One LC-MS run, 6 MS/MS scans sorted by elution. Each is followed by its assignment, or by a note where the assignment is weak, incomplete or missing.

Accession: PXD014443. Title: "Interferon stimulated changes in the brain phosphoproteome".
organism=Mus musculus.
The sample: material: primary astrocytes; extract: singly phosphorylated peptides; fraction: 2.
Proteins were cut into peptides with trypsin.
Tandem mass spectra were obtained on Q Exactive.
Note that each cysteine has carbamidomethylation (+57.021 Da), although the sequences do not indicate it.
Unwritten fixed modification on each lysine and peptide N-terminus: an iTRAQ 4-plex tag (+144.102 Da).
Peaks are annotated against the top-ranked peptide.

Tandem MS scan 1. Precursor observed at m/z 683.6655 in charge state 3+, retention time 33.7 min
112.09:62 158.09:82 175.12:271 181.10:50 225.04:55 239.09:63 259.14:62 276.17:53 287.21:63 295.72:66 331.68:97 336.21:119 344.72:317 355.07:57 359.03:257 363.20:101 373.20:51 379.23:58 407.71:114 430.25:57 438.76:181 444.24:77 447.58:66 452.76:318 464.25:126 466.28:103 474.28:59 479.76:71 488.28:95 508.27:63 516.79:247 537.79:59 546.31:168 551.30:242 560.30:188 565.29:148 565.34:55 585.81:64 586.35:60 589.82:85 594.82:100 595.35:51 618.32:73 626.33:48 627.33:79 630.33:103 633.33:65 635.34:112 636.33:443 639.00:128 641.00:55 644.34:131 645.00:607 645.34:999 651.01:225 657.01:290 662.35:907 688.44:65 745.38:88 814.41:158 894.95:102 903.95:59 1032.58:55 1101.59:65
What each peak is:
- y1, 175.12
- y2, 276.17
- y3, 363.20
- y4, 464.25
- y5, 565.29
- y6, 662.35
- y6++, 331.68
- b2++, 287.21
- b3, 688.44
- b3++, 344.72
- b5++, 452.76
- b6++, 488.28
- b7, 1032.58
- b7++, 516.79
- b8++, 560.30
- y1-NH3, 158.09
- y2-NH3, 259.14
- y6-H2O, 644.34
- y7-H3PO4, 745.38
- y7-H3PO4++, 373.20
- b3-NH3++, 336.21
- b4-H2O++, 379.23
- b5-NH3++, 444.24
- b6-NH3++, 479.76
- b7-NH3++, 508.27
- b8-H2O, 1101.59
- b8-H2O++, 551.30
- b9-H2O++, 594.82
- b10-H3PO4++, 645.34
- precursor-H3PO4+++, 651.01
- imm(R-NH3), 112.09
Call: KRDSEAGSST[+79.9663]PTTSTR (very likely, 95%)

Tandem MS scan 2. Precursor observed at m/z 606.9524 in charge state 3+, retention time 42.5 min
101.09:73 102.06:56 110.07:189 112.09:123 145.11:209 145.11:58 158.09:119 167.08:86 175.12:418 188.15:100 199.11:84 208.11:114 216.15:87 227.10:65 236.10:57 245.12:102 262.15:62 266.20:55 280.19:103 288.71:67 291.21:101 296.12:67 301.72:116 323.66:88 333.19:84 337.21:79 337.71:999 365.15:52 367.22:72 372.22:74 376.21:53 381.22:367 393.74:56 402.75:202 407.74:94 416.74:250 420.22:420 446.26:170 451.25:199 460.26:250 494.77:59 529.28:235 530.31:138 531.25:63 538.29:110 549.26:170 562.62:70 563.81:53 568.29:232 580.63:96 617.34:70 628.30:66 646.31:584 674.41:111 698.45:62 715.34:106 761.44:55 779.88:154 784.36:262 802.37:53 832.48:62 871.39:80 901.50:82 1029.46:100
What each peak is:
- y1, 175.12
- y2, 262.15
- y3, 333.19
- y4, 420.22
- y5, 549.26
- y6, 646.31
- y6++, 323.66
- b1, 216.15
- b3++, 280.19
- b4, 674.41
- b4++, 337.71
- b5, 761.44
- b5++, 381.22
- b6, 832.48
- b6++, 416.74
- b7++, 460.26
- y1-NH3, 158.09
- y2-NH3, 245.12
- y5-H2O, 531.25
- y6-H2O, 628.30
- y7-H3PO4, 715.34
- b5-H2O++, 372.22
- b6-H2O++, 407.74
- b7-H2O, 901.50
- b7-H2O++, 451.25
- b8-H2O++, 494.77
- b9-H3PO4++, 538.29
- a1, 188.15
- internal PE-CO, 199.11
- internal PE, 227.10
- imm(E), 102.06
- imm(R-NH3), 112.09
- whole tag, 145.11
Call: AAKDSASSS[+79.9663]PESASR (likely, 65%); else AAKDSAS[+79.9663]SSPESASR (long shot, 15%); else AAKDSASS[+79.9663]SPESASR (long shot, 15%)

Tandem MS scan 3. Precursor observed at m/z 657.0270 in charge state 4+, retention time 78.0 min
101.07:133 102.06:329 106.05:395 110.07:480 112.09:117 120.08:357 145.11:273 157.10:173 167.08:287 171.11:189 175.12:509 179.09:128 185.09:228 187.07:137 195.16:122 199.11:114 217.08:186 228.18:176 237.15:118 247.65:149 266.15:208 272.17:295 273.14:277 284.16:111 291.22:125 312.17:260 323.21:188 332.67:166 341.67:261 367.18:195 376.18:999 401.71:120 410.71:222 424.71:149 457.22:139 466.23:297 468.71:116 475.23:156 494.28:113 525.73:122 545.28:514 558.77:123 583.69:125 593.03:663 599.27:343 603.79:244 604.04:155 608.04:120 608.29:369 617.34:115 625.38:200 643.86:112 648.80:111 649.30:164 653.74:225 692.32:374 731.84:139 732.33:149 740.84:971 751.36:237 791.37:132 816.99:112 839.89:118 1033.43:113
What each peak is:
- y1, 175.12
- y3, 494.28
- y3++, 247.65
- y4++, 312.17
- b3, 545.28
- b3++, 273.14
- b4++, 341.67
- y7-H3PO4++, 468.71
- y8-H3PO4++, 525.73
- y9-H3PO4++, 599.27
- y10-H3PO4++, 648.80
- y11-H3PO4++, 692.32
- y12-H3PO4++, 740.84
- y13-H3PO4++, 791.37
- y14-H3PO4++, 839.89
- b4-H2O++, 332.67
- b5-H3PO4, 751.36
- b5-H3PO4++, 376.18
- b6-H3PO4++, 424.71
- b7-H3PO4++, 475.23
- internal PS-CO, 157.10
- internal PS-H2O, 167.08
- internal PT-CO, 171.11
- internal PS, 185.09
- internal PT, 199.11
- internal PSV-H2O, 266.15
- internal PSV, 284.16
- imm(E), 102.06
- imm(H), 110.07
- imm(R-NH3), 112.09
- imm(F), 120.08
- whole tag, 145.11
- y10-H3PO4++ 13C, 649.30
Call: ERDHS[+79.9663]PTPSVFNS[+79.9663]DEERYR (near certain, 99%)

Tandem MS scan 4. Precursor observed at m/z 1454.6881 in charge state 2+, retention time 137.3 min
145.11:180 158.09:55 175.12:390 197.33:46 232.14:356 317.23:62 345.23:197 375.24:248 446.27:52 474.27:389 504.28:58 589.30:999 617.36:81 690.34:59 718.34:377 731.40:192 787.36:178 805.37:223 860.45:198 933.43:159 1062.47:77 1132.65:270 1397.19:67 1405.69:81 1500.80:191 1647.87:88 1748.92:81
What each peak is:
- y1, 175.12
- y3, 375.24
- y4, 504.28
- y5, 617.36
- y6, 731.40
- y7, 860.45
- y8, 1132.65
- b1, 232.14
- b2, 345.23
- b3, 474.27
- b4, 589.30
- b5, 718.34
- b6, 805.37
- b7, 933.43
- b8, 1062.47
- y1-NH3, 158.09
- y13-H3PO4, 1647.87
- y14-H3PO4, 1748.92
- b6-H2O, 787.36
- a2, 317.23
- a3, 446.27
- a5, 690.34
- precursor-H3PO4++, 1405.69
- whole tag, 145.11
Call: SLEDESQETFGS[+79.9663]LEKENLESLR (very likely, 90%); else SLEDESQET[+79.9663]FGSLEKENLESLR (long shot, 10%)

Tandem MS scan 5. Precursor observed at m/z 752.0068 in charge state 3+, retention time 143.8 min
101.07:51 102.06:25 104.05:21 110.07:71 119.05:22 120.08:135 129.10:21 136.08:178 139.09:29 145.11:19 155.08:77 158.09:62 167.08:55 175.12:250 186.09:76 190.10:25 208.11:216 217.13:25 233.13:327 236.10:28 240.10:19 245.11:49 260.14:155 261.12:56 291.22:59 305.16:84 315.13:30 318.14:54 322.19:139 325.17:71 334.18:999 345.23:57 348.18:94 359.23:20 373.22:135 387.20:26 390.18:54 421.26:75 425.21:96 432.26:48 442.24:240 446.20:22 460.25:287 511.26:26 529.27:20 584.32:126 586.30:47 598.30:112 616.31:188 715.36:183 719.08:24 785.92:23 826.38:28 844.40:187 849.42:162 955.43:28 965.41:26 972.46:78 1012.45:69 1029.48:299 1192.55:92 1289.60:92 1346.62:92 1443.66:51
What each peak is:
- y1, 175.12
- y2, 322.19
- y3, 421.26
- y4, 584.32
- y5, 715.36
- y6, 844.40
- y7, 972.46
- y8, 1029.48
- y9, 1192.55
- y10, 1289.60
- y11, 1346.62
- y12, 1443.66
- b1, 260.14
- b2, 373.22
- b3, 460.25
- b8, 965.41
- y1-NH3, 158.09
- y2-NH3, 305.16
- y6-H2O, 826.38
- y7-NH3, 955.43
- y8-NH3, 1012.45
- b3-H2O, 442.24
- b4-H2O, 529.27
- b5-H3PO4, 616.31
- a2, 345.23
- a3, 432.26
- internal PG, 155.08
- internal GQ, 186.09
- internal PY-CO, 233.13
- internal PY, 261.12
- internal GQE, 315.13
- internal GPY, 318.14
- internal PYGQ, 446.20
- imm(Q), 101.07
- imm(E), 102.06
- imm(M), 104.05
- imm(F), 120.08
- imm(Y), 136.08
- whole tag, 145.11
Call: DLSSS[+79.9663]PPGPYGQEMYVFR (likely, 70%); else DLSS[+79.9663]SPPGPYGQEMYVFR (long shot, 25%)

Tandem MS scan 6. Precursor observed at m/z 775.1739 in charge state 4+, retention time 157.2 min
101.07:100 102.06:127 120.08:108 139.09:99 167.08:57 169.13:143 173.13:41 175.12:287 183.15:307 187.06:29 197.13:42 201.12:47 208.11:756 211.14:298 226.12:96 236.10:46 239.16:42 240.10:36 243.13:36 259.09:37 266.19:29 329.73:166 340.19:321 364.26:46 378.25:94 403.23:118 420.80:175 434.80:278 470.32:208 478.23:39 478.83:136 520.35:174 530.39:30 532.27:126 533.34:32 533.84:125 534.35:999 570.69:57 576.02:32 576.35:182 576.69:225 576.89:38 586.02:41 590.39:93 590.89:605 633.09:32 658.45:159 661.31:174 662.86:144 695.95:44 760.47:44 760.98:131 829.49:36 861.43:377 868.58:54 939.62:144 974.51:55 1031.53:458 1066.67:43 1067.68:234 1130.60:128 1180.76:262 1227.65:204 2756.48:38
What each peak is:
- y1, 175.12
- y3, 403.23
- y4, 532.27
- y5, 661.31
- y7, 861.43
- y8, 974.51
- y9, 1031.53
- y10, 1130.60
- y11, 1227.65
- y12++, 662.86
- b2, 530.39
- b3, 658.45
- b3++, 329.73
- b4++, 378.25
- b5, 868.58
- b5++, 434.80
- b6, 939.62
- b6++, 470.32
- b7, 1067.68
- b7++, 534.35
- b8, 1180.76
- b8++, 590.89
- b10++, 695.95
- b11++, 760.47
- internal PV-CO, 169.13
- internal LS-CO, 173.13
- internal PI-CO, 183.15
- internal PV, 197.13
- internal LS, 201.12
- internal PI, 211.14
- internal QP, 226.12
- internal LE, 243.13
- internal EE, 259.09
- internal PLE, 340.19
- imm(Q), 101.07
- imm(E), 102.06
Call: LKQPIAQIPLESS[+79.9663]PPVGLSIEEVER (likely, 80%); else LKQPIAQIPLES[+79.9663]SPPVGLSIEEVER (long shot, 15%)